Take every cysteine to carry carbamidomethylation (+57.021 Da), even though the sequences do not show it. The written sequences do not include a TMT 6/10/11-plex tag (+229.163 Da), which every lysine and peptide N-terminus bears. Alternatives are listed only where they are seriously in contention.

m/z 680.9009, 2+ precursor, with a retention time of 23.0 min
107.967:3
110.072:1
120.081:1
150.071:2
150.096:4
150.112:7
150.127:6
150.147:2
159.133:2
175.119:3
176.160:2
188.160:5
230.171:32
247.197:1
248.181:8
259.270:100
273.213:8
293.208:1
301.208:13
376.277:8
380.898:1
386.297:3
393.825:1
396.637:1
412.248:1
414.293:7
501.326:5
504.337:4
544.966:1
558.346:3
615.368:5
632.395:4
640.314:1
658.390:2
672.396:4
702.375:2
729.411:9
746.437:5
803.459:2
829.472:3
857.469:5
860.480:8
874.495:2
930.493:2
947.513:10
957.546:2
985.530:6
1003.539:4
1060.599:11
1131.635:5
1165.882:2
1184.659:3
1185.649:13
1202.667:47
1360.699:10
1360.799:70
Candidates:
1. ALSGGNQQK (99%)
Modifications: only the fixed ones
Formula: C52[13C]8H103N15[15N]2O18
Calculated mass: 1359.7876 Da
Protein match: Guanosine import ATP-binding protein NupO (nupO, O05253)
Protein positions: 401-409
Measured neutral mass: 1359.787 Da
Marked peaks: 230.17: tag ion | 273.21: a1 | 301.21: b1 | 376.28: y1 | 386.30: a2 | 414.29: b2 | 501.33: b3 | 504.34: y2 | 558.35: b4 | 615.37: b5 | 632.40: y3 | 672.40: p-NH3(2+) | 729.41: b6 | 746.44: y4 | 803.46: y5 | 829.47: a7 | 857.47: b7 | 860.48: y6 | 930.49: y7-NH3 | 947.51: y7 | 985.53: b8 | 1060.60: y8 | 1360.80: p

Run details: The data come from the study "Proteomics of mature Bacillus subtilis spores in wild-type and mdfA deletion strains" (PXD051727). The sample originates from Bacillus subtilis PY79. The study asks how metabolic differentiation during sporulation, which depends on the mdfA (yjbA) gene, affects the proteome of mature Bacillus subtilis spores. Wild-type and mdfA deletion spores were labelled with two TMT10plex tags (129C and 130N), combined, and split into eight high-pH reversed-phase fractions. Sample details: strain: PY79; material: mature spores; extract: high pH reversed-phase peptide fraction; fraction: 5. The proteins were cleaved with trypsin. The instrument used was Orbitrap Fusion.